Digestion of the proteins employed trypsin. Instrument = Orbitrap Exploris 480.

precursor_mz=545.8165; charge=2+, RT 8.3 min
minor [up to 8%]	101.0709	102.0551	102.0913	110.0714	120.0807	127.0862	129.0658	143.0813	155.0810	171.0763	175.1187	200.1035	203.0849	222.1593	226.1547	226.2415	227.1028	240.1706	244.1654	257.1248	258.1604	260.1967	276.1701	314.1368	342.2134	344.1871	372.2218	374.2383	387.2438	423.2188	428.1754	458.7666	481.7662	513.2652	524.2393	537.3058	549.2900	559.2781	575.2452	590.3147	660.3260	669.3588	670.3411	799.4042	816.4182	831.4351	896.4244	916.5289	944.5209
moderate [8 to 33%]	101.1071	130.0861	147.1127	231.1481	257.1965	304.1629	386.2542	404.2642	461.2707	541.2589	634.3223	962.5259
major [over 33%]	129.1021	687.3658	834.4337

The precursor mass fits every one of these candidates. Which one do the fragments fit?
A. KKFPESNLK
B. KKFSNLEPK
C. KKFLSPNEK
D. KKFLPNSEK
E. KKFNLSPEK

The answer is A.

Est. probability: 99%
Annotation: 101.1071 (a1); 102.0551 (immonium E); 120.0807 (immonium F); 129.1021 (y1-H2O); 130.0861 (y1-NH3); 147.1127 (y1); 227.1028 (internal PE); 240.1706 (b2-NH3); 257.1965 (b2); 260.1967 (y2); 276.1701 (internal KF); 314.1368 (internal PES); 344.1871 (y6^2+); 374.2383 (y3); 386.2542 (b3-H2O); 404.2642 (b3); 428.1754 (internal PESN); 461.2707 (y4); 481.7662 (y8^2+); 537.3058 (precursor-NH3^2+); 541.2589 (internal PESNL); 590.3147 (y5); 669.3588 (y6-H2O); 670.3411 (y6-NH3); 687.3658 (y6); 816.4182 (y7-H2O); 831.4351 (b7); 834.4337 (y7); 916.5289 (a8); 944.5209 (b8); 962.5259 (y8)